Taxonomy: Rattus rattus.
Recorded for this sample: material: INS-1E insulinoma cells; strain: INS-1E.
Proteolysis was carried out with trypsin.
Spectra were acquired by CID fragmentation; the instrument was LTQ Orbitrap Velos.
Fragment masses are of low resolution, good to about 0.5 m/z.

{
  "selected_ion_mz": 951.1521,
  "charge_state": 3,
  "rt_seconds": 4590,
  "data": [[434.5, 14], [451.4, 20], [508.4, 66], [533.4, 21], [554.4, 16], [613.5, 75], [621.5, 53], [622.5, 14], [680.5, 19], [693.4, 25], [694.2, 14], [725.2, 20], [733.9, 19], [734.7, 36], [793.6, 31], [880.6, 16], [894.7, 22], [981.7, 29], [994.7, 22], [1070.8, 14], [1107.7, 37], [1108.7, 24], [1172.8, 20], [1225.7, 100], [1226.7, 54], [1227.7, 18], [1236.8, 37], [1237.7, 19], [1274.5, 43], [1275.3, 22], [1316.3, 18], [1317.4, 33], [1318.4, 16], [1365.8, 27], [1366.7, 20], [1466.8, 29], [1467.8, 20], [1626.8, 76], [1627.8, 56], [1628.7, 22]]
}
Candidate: [+304.2054]-EVFLSNLEETC[+57.0215]PM[+15.9949]SC[+57.0215]ILGK[+304.2054]
How sure: 0.99
Competing matches: none in contention
Mods: an iTRAQ 8-plex tag on the N-terminus, carbamidomethylation on C11, oxidation on M13, carbamidomethylation on C15 and an iTRAQ 8-plex tag on K19
Molecular formula: C109[13C]14H203N29[15N]2O39S3
Monoisotopic mass: 2850.4427 Da
Mass error: -2.9 ppm
Bond coverage: 16 of 18
Measured neutral mass: 2850.434 Da
Order taken from the database: E1-V2, P12-M13
Annotated peaks: b1 or y1-NH3 = 434.5; y1 = 451.4; y2 = 508.4; b2 = 533.4; b7^2+ = 554.4; y8^2+ = 613.5; y3 = 621.5; y3 iso1 = 622.5; b3 = 680.5; y9^2+ = 693.4; b10-H2O^2+ = 725.2; b10^2+ = 733.9; y4 = 734.7; b4 = 793.6; b5 = 880.6; y5 = 894.7; y6 = 981.7; b6 = 994.7; b7 = 1107.7; b7 iso1 = 1108.7; b17^2+ = 1172.8; y8 = 1225.7; y8 iso1 = 1226.7; b8 = 1236.8; b8 iso1 = 1237.7; b9 = 1365.8; b9 iso1 = 1366.7; b10 = 1466.8; b10 iso1 = 1467.8; b11 = 1626.8; b11 iso1 = 1627.8